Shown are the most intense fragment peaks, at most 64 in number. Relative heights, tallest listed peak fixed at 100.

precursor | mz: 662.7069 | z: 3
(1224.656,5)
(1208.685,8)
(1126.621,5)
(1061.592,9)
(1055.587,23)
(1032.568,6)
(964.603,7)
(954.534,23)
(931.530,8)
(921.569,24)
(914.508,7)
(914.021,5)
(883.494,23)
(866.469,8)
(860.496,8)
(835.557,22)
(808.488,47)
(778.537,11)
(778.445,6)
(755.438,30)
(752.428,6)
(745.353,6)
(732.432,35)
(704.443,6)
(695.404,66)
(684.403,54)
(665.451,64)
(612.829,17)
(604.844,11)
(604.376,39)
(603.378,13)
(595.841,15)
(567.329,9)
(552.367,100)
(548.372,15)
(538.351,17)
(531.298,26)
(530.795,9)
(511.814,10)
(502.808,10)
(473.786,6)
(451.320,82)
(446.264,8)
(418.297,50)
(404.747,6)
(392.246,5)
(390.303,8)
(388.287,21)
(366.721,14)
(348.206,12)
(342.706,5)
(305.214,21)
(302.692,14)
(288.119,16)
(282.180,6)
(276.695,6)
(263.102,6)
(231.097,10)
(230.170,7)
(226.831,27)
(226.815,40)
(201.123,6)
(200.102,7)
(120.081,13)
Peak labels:
int(PAL)	282.180
cleaved tag	305.214
y6^2	342.706
a1	390.303
b1	418.297
b2	604.376
y6	684.403
a3	704.443
b3	732.432
y7	755.438
b4	860.496
y8-17	866.469
y8	883.494
b5-17	914.508
b5	931.530
y9	954.534
b6	1032.568
y10	1055.587
y11	1126.621
Sequences that fit: {"[TMTpro]-IWQQATAQAPALLDR": "firm"}
Modified residues: a TMTpro tag on the N-terminus | Formula: C83[13C]7H145N23[15N]2O25 | Error: -1.5 ppm | Neutral mass: 1985.099 Da | Residues whose order the peaks leave open: P10-R15

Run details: Proteins were digested with trypsin. Data acquired on Orbitrap Fusion Lumos.